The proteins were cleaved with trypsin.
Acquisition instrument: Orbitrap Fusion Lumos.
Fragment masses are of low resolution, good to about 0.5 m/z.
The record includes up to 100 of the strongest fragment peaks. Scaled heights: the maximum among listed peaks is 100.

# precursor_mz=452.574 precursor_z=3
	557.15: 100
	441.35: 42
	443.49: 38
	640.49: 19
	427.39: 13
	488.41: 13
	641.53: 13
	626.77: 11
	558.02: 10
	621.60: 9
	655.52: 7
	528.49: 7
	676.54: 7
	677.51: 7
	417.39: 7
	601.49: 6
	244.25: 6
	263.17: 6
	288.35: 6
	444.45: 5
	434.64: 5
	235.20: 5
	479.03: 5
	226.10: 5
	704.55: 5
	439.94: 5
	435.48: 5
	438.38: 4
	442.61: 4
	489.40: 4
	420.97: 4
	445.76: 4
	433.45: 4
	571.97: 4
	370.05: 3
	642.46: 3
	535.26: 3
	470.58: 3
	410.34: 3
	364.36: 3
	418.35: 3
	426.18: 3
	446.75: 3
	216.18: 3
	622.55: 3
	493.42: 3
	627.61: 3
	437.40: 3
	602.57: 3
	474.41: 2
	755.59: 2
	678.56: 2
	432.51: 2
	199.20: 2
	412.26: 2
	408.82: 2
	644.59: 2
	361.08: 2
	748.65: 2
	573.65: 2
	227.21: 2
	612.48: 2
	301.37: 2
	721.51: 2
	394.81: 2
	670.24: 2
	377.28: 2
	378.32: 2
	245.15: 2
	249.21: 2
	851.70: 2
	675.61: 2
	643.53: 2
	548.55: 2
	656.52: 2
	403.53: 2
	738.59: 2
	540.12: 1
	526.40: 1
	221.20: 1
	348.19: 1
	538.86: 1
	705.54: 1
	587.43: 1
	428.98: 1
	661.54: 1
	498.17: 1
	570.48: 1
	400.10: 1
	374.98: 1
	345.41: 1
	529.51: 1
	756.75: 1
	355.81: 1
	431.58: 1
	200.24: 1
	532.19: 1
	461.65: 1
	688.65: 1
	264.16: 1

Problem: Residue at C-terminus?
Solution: R, arginine.

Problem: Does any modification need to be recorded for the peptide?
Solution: Nope.

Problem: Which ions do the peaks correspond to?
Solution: a2 = 216.18 | b2 = 244.25 | y2 = 288.35 | y7^2 = 410.34 | y3 = 417.39 | y8^2 = 479.03 | y4 = 488.41 | y4 iso1 = 489.40 | y9^2 = 528.49 | y10^2 = 557.15 | y5 = 601.49 | y5 iso1 = 602.57 | y11^2 = 621.60 | b7 = 755.59 | b7 iso1 = 756.75

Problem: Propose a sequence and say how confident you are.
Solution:
* NEGVHAFIAEIR 99%

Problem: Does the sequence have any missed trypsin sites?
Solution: None present.

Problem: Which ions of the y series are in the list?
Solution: y2, y3, y4, y5, y7, y8, y9, y10 and y11.

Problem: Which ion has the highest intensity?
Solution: That's y10^2 at m/z 557.15, in other words the last 10 residues (GVHAFIAEIR), charge 2+.

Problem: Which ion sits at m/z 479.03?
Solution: Peak at m/z 479.03, assigned y8^2: the last 8 residues (HAFIAEIR), charge 2+.